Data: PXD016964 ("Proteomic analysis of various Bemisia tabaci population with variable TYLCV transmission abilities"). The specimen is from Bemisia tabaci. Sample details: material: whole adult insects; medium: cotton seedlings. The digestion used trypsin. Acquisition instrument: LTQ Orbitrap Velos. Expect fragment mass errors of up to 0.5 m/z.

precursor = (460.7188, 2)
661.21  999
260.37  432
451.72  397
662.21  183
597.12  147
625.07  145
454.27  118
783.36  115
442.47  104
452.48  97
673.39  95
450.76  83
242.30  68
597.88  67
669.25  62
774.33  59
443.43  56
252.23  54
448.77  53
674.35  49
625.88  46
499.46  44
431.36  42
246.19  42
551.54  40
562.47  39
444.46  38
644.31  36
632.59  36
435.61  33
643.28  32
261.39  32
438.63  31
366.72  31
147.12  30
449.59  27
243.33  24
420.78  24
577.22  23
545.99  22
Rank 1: HNMYDLK (prob. 99%)
PTMs: none
Chemical formula: C40H61N11O12S
Calculated monoisotopic mass: 919.4222 Da
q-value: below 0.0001
Taxon: Bemisia tabaci
Observed mass: 919.423 Da
Peak annotations: {"y1": 147.12, "b2": 252.23, "y2": 260.37, "parent-H2O++": 451.72, "b5-H2O": 643.28, "b5-NH3": 644.31, "b5": 661.21, "b5 isotope": 662.21, "y5": 669.25, "b6": 774.33, "y6": 783.36}